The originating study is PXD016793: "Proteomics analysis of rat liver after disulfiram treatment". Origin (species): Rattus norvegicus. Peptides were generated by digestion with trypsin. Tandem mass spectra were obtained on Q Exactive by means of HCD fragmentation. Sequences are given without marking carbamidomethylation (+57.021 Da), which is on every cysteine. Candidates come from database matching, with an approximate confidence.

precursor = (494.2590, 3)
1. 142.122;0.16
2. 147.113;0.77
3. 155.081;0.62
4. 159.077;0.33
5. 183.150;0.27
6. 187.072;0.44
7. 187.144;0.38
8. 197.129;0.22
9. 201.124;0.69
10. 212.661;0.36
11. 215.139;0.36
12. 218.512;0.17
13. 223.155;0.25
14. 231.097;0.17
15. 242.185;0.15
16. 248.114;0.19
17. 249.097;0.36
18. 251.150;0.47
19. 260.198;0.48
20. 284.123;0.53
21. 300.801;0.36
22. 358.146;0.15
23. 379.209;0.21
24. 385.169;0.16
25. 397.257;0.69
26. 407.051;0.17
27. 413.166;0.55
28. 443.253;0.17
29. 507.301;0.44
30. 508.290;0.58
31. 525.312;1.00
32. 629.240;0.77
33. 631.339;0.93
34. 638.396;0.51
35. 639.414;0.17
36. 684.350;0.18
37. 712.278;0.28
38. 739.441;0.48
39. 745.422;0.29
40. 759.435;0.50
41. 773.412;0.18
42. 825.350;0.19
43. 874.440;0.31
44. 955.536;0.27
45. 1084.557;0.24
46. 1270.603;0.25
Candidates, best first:
#1 IPGEETDTIQHIK - 0.99
Molecular formula: C64H105N17O23
Monoisotopic mass: 1479.7569 Da
Error: -1.2 ppm
Backbone bonds with an ion: 10 of 12
Protein: Carnitine O-palmitoyltransferase 1, liver isoform (Cpt1a, P32198)
Position in protein: 317-329
Fragment ions: y1 at 147.113, a2 at 183.150, y2-H2O at 242.185, y2 at 260.198, internal PGE at 284.123, internal IQH at 379.209, y3 at 397.257, internal PGEE at 413.166, y4-H2O at 507.301, y4-NH3 at 508.290, y4 at 525.312, internal PGEETD at 629.240, y5 at 638.396, y12(2+) at 684.350, y6 at 739.441, b8-H2O at 825.350, y8 at 955.536, y9 at 1084.557, y11 at 1270.603